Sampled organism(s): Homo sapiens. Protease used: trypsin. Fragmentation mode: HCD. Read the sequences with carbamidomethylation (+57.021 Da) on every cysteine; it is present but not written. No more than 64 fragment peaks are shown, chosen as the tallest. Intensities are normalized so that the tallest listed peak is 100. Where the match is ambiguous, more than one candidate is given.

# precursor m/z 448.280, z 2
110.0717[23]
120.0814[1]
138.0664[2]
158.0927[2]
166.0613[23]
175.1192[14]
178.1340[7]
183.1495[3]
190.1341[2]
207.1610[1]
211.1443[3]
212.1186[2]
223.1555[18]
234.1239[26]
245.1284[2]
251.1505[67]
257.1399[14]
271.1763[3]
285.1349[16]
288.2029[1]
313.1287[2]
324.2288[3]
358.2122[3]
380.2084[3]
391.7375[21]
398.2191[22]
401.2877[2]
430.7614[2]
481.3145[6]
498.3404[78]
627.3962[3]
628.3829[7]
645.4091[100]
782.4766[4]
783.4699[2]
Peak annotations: 645.4091 [y5], 498.3404 [y4], 251.1505 [b2], 110.0717 [imm(H)], 398.2191 [b3], 391.7375 [y6(2+)], 223.1555 [a2], 285.1349 [int(HF)], 175.1192 [y1], 257.1399 [int(HF-CO)], 628.3829 [y5-NH3], 481.3145 [y4-NH3], 211.1443 [int(PL)], 380.2084 [b3-H2O], 358.2122 [int(FPL)], 271.1763 [y2-NH3], 183.1495 [int(PL-CO)], 324.2288 [int(PLL)], 158.0927 [y1-NH3], 245.1284 [int(FP)], 401.2877 [y3], 288.2029 [y2], 120.0814 [imm(F)]
Leading candidate: LHFPLLR, confident, 99%
Mods: none
Molecular formula: C44H70N12O8
Backbone bonds with an ion: 6 of 6
Source protein: Ankyrin repeat and SOCS box protein 6 (ASB6, Q9NWX5)
Location: 272-278
Taxon: Homo sapiens
Measured neutral mass: 894.545 Da
Order not shown by the fragments: none